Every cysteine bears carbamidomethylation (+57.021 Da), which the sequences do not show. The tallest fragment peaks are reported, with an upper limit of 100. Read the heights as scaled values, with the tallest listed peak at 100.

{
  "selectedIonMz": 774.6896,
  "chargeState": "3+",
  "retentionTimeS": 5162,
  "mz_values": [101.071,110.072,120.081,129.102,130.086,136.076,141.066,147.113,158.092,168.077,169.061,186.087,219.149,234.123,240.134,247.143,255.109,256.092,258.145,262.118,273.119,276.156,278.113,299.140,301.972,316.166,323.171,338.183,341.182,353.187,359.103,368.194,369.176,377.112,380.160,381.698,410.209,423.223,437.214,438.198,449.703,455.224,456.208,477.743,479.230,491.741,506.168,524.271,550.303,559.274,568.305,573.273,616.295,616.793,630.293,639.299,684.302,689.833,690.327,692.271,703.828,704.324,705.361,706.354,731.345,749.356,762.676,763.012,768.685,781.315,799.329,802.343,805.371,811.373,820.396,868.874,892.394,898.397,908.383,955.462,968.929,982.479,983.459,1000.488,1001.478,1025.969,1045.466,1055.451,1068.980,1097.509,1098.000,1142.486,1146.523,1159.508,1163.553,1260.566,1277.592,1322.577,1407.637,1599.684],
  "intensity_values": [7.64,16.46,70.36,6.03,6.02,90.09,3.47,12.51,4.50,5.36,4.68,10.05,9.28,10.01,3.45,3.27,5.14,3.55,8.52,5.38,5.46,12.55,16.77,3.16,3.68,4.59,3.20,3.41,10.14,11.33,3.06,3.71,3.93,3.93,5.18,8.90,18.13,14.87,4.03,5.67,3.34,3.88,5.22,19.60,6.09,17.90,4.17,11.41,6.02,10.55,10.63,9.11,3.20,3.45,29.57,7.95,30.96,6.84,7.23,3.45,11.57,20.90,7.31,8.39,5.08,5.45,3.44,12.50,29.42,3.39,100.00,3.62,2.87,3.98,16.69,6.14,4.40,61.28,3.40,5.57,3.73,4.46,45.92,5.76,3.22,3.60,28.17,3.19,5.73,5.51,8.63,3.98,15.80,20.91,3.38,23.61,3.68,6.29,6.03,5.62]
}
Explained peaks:
m/z 799.329: y6
m/z 136.076: imm(Y)
m/z 120.081: imm(F)
m/z 898.397: y7
m/z 983.459: b10-NH3
m/z 684.302: y5
m/z 630.293: b12-H2O^2+
m/z 768.685: precursor-H2O^3+
m/z 1045.466: y8
m/z 1260.566: b12-NH3
m/z 1159.508: y9
m/z 704.324: b13-NH3^2+
m/z 410.209: b9-H2O^2+
m/z 491.741: b10-H2O^2+
m/z 278.113: int. YN
m/z 820.396: b9-NH3
m/z 110.072: imm(H)
m/z 1146.523: b11-NH3
m/z 423.223: y3
m/z 276.156: y2
m/z 147.113: y1
m/z 703.828: b13-H2O^2+
m/z 524.271: y4
m/z 353.187: b7-H2O^2+
m/z 568.305: b6-H2O
m/z 186.087: b2
m/z 234.123: int. NF-CO
m/z 219.149: int. FV-CO
m/z 573.273: b11-H2O^2+
m/z 381.698: b8-H2O^2+
m/z 258.145: y2-H2O
m/z 706.354: b7-NH3
m/z 639.299: b12^2+
m/z 101.071: a1
m/z 705.361: b7-H2O
m/z 1322.577: y10
m/z 868.874: y14^2+
m/z 129.102: y1-H2O
m/z 1407.637: b13-NH3
m/z 130.086: y1-NH3
m/z 1000.488: b10
m/z 1068.980: y18^2+
m/z 1599.684: y13
m/z 1097.509: y19^2+
m/z 273.119: b3
m/z 262.118: int. NF
m/z 168.077: b2-H2O
m/z 456.208: b5-NH3
m/z 255.109: b3-H2O
m/z 169.061: b2-NH3
m/z 158.092: a2
m/z 982.479: b10-H2O
m/z 811.373: b15-NH3^2+
m/z 1142.486: y9-NH3
m/z 369.176: b4-NH3
m/z 377.112: int. DCT
m/z 455.224: b5-H2O
m/z 968.929: y16^2+
m/z 368.194: b4-H2O
m/z 1277.592: b12
m/z 256.092: b3-NH3
m/z 338.183: int. SLH
m/z 781.315: y6-H2O
m/z 1163.553: b11
m/z 449.703: y7^2+
m/z 247.143: int. FV
m/z 359.103: int. DCT-H2O
What it could be:
  QGSLSLHGGYYNFVDCTFEK (almost certain)
Molecular formula: C104H148N26O33S | Calculated mass: 2321.0423 Da | Precursor mass error: +2.0 ppm | Explained intensity: 84% | Bond coverage: 16 of 19 | Measured neutral mass: 2321.047 Da

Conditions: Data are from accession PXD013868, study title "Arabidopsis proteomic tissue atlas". Organism of origin: Arabidopsis thaliana. The sample: strain: Columbia-0; genotype: wild type. Peptides were produced with trypsin as the protease. How were the spectra acquired? On Q Exactive HF, using HCD.